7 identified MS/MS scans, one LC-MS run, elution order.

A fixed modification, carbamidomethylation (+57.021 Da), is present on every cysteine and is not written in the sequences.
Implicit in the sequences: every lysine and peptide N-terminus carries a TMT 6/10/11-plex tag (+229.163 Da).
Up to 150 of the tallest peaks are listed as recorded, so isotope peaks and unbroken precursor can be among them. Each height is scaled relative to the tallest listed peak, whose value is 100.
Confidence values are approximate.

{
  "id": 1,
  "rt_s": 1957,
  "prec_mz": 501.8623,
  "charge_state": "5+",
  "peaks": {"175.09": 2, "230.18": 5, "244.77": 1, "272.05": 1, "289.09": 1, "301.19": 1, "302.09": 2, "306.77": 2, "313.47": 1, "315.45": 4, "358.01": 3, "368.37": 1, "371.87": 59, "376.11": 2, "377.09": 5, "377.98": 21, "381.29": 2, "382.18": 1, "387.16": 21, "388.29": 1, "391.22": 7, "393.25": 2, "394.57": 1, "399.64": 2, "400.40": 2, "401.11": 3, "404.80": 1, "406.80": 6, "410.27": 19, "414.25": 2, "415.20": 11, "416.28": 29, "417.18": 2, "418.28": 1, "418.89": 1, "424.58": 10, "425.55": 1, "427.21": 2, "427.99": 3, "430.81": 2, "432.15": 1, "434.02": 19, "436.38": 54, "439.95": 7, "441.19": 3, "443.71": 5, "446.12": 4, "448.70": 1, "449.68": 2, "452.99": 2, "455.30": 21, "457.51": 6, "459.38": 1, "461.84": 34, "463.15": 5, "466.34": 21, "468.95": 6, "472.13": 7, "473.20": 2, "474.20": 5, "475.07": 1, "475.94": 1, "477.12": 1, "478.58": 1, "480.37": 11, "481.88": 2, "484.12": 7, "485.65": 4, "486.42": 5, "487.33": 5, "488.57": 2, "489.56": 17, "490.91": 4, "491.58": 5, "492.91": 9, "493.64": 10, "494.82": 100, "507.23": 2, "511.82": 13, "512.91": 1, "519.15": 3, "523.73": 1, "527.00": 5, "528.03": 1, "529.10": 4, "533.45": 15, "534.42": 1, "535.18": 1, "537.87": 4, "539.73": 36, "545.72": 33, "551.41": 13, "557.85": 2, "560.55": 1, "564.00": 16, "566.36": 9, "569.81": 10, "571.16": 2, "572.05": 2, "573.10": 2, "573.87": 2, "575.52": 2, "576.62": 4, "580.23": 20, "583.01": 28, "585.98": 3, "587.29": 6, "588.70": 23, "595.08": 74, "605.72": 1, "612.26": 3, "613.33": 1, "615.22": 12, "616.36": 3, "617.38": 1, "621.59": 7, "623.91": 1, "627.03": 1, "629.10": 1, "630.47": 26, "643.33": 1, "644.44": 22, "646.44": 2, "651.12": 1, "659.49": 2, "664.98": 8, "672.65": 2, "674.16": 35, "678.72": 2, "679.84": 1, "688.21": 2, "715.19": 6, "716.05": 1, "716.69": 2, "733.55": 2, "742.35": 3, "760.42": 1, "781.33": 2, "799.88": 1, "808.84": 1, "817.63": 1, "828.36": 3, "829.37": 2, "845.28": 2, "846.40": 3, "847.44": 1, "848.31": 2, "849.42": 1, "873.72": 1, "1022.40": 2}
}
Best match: QGGGDHQIHSASDDEIPRK
Confidence: 0.99
Alternative assignments: nothing close
Bonds covered: 10 of 18; Measured neutral mass: 2504.275 Da; Residues whose order the peaks leave open: Q1-G2, G4-D5, H6-I8, I16-K19
Assigned peaks:
371.87	y4++
436.38	y5++
551.41	y7++
595.08	y8++
630.47	y9++
674.16	y10++
415.20	b2
472.13	b3
644.44	b5
511.82	b8++
580.23	b9++
416.28	b10+++
545.72	b14+++
588.70	b15+++
387.16	a2 or b9+++
455.30	b7++ or b3-NH3
473.20	b3 M+1

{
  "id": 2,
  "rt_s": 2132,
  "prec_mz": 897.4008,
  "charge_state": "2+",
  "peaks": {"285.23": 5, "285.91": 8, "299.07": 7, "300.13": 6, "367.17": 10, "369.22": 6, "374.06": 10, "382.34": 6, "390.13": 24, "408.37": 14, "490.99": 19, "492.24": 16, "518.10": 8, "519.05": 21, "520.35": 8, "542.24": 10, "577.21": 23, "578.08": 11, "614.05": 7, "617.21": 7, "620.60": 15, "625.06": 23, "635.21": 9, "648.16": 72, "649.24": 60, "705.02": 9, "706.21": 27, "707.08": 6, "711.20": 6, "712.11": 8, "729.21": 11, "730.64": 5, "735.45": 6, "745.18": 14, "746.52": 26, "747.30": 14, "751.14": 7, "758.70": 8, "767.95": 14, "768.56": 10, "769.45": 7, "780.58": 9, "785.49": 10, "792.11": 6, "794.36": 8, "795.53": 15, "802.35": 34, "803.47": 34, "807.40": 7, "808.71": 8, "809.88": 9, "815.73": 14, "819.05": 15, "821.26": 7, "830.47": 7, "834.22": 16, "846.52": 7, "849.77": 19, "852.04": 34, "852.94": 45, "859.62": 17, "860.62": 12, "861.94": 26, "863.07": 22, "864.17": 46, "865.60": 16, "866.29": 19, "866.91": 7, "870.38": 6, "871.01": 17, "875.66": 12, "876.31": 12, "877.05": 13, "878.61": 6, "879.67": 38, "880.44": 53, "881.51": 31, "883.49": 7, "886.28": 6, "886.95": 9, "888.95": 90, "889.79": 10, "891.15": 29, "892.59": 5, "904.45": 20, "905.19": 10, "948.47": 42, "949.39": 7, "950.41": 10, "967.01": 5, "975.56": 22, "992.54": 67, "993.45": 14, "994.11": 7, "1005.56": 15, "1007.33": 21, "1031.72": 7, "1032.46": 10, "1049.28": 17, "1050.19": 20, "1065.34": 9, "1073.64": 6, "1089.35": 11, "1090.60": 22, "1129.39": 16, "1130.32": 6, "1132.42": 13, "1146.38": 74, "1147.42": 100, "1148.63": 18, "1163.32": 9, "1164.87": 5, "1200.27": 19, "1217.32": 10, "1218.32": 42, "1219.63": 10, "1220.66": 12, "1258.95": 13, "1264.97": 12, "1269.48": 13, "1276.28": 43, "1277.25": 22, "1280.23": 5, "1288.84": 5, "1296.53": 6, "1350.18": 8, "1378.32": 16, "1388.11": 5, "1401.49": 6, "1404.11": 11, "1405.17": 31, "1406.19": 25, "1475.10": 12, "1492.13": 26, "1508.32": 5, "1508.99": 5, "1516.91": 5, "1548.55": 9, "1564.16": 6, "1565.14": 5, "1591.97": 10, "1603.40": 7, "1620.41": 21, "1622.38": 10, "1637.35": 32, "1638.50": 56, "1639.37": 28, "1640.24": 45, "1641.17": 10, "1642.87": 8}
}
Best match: CEEGWTGPACNQR
Confidence: 0.99
Alternative assignments: nothing close
Bonds covered: 8 of 12; Measured neutral mass: 1792.787 Da; Residues whose order the peaks leave open: P8-A9, C10-R13
Assigned peaks:
577.21	y4
745.18	y6
802.35	y7
1089.35	y9
1146.38	y10
390.13	b1
519.05	b2
891.15	b5
1049.28	b7
886.28	y8-NH3
648.16	y5 or b3
578.08	y4 M+1

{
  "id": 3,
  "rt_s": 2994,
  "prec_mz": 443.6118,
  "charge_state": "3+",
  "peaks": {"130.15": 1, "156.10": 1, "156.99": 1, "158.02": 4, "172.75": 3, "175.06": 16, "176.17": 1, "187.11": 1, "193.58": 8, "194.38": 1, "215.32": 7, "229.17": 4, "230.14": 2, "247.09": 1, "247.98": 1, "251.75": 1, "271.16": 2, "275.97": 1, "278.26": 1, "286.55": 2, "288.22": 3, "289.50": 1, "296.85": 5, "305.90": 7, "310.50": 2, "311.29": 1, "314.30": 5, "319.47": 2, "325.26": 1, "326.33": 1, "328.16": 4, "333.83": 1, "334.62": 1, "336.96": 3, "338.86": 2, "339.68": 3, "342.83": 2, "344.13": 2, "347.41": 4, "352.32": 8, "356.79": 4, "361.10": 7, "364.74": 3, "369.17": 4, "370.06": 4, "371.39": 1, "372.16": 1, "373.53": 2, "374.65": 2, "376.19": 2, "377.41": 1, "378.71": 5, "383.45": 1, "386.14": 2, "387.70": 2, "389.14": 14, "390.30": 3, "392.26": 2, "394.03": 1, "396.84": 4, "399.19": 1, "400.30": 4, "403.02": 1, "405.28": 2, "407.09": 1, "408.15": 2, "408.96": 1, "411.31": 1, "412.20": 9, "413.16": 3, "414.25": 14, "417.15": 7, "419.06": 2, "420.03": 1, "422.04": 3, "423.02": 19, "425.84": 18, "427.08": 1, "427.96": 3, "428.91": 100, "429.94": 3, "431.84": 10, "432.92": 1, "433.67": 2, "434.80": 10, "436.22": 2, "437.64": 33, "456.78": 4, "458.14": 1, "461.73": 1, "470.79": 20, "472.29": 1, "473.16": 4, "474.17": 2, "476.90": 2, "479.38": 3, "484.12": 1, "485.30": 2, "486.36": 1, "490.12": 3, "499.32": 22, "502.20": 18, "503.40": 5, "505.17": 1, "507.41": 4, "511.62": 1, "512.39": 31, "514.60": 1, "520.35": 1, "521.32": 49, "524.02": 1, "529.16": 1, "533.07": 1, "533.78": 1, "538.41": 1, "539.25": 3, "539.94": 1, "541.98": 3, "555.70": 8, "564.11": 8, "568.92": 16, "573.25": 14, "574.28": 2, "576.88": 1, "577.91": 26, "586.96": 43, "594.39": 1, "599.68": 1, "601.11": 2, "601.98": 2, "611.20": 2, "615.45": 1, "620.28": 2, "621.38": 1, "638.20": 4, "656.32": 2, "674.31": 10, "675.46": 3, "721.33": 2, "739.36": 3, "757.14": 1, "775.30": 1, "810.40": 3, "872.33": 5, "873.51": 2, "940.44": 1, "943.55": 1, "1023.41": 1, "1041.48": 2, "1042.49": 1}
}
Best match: RAPTTALTLR
Confidence: 0.99
Alternative assignments: nothing close
Bonds covered: 8 of 9; Measured neutral mass: 1327.814 Da; Residues whose order the peaks leave open: P3-T4
Assigned peaks:
175.06	y1
288.22	y2
389.14	y3
502.20	y4
573.25	y5
674.31	y6
872.33	y8
193.58	b1++
378.71	b5++
414.25	b6++
470.79	b7++
521.32	b8++
577.91	b9++
158.02	y1-NH3
739.36	b5-NH3
810.40	b6-NH3
512.39	b8-H2O++
568.92	b9-H2O++
437.64	p-H2O+++
390.30	y3 M+1
574.28	y5 M+1
675.46	y6 M+1
873.51	y8 M+1

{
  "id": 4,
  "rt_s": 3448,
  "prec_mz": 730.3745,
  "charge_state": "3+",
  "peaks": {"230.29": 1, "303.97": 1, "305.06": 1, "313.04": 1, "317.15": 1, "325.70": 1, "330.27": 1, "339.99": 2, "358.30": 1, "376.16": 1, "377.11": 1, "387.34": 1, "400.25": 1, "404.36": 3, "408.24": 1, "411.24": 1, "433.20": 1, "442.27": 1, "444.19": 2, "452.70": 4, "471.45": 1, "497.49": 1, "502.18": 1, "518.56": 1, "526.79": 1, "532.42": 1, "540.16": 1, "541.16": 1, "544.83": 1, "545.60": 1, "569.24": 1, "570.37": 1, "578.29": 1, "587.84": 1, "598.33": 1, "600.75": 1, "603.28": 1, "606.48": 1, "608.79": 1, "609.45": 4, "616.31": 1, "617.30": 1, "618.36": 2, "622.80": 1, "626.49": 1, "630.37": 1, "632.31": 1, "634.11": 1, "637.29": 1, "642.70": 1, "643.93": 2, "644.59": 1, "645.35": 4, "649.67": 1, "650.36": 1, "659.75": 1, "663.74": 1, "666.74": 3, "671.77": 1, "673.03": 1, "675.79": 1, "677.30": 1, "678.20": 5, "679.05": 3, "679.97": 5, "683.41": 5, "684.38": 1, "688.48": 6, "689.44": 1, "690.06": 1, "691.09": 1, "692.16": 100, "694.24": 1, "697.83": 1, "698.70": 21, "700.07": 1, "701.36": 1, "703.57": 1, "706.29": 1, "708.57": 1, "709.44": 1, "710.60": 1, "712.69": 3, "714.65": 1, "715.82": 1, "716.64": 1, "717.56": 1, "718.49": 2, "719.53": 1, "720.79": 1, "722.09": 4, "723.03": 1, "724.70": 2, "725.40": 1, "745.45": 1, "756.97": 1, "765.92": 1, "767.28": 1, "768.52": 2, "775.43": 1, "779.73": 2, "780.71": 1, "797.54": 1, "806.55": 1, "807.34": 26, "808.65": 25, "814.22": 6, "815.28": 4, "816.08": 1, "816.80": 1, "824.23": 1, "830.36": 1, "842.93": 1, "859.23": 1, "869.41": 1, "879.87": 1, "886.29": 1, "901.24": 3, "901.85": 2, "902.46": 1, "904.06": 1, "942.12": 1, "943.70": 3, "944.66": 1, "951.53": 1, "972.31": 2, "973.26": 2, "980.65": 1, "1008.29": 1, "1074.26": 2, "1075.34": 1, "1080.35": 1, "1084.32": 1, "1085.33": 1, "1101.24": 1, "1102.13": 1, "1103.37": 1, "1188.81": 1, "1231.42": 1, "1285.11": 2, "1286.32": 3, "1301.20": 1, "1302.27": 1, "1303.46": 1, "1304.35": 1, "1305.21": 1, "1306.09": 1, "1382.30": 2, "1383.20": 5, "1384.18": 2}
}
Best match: TLPHEPPSEASPGQVEER
Confidence: 0.99
Alternative assignments: nothing close
Bonds covered: 7 of 17; Measured neutral mass: 2188.102 Da; Residues whose order the peaks leave open: T1-L2, P3-H4, P7-E9, P12-R18
Assigned peaks:
814.22	y7
901.24	y8
972.31	y9
692.16	y13++
444.19	b2
678.20	b4
807.34	b5
404.36	b5++
452.70	b6++
609.45	b9++
688.48	b11++
679.05	b4 M+1
973.26	y9 M+1

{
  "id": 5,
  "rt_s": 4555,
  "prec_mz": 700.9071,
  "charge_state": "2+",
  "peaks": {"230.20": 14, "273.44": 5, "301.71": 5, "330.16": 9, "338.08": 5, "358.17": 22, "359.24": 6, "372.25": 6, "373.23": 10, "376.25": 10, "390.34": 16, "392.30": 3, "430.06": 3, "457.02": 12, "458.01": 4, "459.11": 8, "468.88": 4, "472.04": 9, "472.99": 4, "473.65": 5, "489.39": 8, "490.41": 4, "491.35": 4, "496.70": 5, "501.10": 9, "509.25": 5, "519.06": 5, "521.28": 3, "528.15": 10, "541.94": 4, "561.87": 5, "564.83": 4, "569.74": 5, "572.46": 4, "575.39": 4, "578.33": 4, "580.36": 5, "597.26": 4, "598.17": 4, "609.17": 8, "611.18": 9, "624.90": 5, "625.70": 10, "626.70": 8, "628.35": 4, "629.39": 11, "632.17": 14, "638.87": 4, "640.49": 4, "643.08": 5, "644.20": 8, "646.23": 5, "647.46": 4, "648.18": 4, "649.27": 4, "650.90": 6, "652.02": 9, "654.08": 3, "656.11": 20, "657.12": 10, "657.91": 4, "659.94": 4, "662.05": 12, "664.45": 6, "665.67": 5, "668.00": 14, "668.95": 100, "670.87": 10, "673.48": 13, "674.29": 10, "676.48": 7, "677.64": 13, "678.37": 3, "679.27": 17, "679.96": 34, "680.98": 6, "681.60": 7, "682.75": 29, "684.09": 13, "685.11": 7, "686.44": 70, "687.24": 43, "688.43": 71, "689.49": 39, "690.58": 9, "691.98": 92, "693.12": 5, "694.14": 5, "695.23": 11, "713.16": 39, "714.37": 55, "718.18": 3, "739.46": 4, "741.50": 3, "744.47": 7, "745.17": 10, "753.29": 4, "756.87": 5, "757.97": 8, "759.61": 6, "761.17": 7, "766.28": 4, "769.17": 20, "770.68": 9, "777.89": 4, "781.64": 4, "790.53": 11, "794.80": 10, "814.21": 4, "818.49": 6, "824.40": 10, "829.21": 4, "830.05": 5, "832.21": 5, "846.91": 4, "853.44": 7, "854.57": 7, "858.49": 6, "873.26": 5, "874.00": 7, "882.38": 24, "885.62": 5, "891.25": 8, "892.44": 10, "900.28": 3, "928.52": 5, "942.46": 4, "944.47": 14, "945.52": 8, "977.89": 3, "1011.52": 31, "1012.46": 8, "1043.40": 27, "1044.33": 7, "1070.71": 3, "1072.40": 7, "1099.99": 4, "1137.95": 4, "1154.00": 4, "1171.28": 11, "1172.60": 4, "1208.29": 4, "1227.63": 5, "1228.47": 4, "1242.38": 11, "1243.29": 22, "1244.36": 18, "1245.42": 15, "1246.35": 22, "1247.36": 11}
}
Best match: QVAQILESQR
Confidence: 0.99
Alternative assignments: nothing close
Bonds covered: 7 of 9; Measured neutral mass: 1399.800 Da; Residues whose order the peaks leave open: S8-R10
Assigned peaks:
390.34	y3
519.06	y4
632.17	y5
745.17	y6
873.26	y7
944.47	y8
1043.40	y9
358.17	b1
457.02	b2
528.15	b3
656.11	b4
769.17	b5
882.38	b6
1011.52	b7
501.10	y4-H2O
330.16	a1
628.35	a4
691.98	p-H2O++
359.24	b1 M+1
458.01	b2 M+1
657.12	b4 M+1
945.52	y8 M+1
1012.46	b7 M+1
1044.33	y9 M+1

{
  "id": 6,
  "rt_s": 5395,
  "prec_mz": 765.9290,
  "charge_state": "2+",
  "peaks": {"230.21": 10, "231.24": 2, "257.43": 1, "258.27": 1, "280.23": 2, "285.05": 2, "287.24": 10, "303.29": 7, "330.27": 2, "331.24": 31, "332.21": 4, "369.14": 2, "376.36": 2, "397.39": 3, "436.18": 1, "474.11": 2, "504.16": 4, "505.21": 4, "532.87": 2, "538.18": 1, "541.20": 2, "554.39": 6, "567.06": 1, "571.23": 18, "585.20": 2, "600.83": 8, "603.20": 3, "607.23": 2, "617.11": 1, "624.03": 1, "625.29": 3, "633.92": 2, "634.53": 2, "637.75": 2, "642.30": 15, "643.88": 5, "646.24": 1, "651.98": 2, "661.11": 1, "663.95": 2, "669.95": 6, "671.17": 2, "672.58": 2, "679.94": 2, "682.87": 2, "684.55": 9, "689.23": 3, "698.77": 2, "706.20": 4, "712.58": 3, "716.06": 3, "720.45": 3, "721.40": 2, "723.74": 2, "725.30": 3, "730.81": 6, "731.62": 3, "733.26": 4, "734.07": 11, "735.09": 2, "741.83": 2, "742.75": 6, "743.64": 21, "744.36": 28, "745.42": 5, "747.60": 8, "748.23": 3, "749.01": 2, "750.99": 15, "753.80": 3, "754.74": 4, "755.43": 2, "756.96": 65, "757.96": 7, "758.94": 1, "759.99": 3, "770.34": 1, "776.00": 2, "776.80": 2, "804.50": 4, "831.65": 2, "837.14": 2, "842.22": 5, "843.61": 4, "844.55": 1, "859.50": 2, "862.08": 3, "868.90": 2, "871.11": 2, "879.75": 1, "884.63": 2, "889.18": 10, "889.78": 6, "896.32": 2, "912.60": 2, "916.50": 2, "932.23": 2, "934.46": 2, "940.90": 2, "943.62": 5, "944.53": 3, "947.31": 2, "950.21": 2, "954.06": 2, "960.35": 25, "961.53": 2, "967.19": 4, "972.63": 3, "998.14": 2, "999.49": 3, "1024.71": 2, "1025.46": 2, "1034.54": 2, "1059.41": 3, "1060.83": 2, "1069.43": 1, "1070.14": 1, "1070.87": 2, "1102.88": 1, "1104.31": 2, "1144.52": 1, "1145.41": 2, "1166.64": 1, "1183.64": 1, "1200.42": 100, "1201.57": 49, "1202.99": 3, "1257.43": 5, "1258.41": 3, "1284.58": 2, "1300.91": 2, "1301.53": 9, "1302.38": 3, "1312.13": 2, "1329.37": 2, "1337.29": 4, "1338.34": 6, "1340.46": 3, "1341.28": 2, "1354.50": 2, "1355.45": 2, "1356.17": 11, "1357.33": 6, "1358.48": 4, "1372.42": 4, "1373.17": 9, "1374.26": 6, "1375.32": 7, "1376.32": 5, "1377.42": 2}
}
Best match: TPCTSIAPSLVR
Confidence: 0.98
Alternative assignments: nothing close
Bonds covered: 6 of 11; Measured neutral mass: 1529.843 Da; Residues whose order the peaks leave open: P2-T4, P8-L10, V11-R12
Assigned peaks:
571.23	y5
642.30	y6
755.43	y7
1200.42	y11
331.24	b1
689.23	b4
889.18	b6
960.35	b7
1257.43	b10
625.29	y6-NH3
748.23	a5
756.96	p-H2O++
961.53	b7 M+1
1201.57	y11 M+1
1258.41	b10 M+1

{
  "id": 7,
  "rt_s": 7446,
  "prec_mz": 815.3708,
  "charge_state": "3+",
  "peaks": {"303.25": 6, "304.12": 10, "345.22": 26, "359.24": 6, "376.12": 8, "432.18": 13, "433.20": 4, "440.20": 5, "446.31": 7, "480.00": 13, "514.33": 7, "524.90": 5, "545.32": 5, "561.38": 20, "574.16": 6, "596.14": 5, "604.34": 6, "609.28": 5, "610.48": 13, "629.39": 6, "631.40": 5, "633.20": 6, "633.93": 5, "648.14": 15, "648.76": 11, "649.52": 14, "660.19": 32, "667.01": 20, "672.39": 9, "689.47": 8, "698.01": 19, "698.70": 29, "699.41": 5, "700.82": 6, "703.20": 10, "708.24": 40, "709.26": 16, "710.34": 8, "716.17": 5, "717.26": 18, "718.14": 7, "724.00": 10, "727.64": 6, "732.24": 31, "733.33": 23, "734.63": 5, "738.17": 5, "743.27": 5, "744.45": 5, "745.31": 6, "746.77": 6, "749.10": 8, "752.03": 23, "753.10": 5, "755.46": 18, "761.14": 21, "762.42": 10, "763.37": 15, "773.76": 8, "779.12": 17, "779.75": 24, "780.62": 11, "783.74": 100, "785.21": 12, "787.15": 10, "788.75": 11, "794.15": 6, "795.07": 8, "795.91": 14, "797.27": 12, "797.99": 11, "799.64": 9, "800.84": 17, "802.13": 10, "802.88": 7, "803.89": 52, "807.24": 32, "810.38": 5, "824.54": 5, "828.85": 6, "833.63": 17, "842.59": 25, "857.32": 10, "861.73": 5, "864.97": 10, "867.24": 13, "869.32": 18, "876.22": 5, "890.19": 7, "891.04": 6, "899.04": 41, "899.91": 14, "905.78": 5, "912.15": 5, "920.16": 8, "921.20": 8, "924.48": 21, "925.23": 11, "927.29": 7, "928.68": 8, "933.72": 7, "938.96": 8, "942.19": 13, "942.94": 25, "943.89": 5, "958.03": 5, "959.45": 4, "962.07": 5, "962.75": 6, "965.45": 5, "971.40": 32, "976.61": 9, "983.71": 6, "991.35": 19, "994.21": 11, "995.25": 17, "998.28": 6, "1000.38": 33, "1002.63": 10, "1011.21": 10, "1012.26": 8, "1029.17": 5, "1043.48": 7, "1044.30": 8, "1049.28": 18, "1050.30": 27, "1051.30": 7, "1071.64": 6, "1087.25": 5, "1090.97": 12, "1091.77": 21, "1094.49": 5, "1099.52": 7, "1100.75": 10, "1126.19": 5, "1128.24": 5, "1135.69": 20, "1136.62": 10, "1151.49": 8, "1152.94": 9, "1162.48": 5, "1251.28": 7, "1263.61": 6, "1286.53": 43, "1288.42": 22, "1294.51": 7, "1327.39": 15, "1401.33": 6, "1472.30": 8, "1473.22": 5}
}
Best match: SYPMPDEPFCTELSEEQR
Confidence: 0.90
Alternative assignments: nothing close
Bonds covered: 10 of 17; Measured neutral mass: 2443.091 Da; Residues whose order the peaks leave open: S1-Y2, P3-M4, P5-D6, P8-F9, T11-E12, S14-E15, E16-Q17
Assigned peaks:
432.18	y3
648.14	y5
761.14	y6
991.35	y8
1151.49	y9
698.70	y11++
869.32	y14++
480.00	b2
708.24	b4
920.16	b6
1049.28	b7
842.59	b12++
899.04	b13++
1135.69	b17++
743.27	y6-H2O
433.20	y3 M+1
709.26	b4 M+1

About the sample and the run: The study covers Homo sapiens and Mus musculus. Experimental condition: material: hippocampus; tmt channels: Ubqln2 knockout and wild type littermates mixed; method: TMT10-plex SPS-MS3, Orbitrap Fusion; fraction: 7. The protease here was trypsin. Method used for fragmentation: CID. Expect fragment mass errors of up to 0.5 m/z.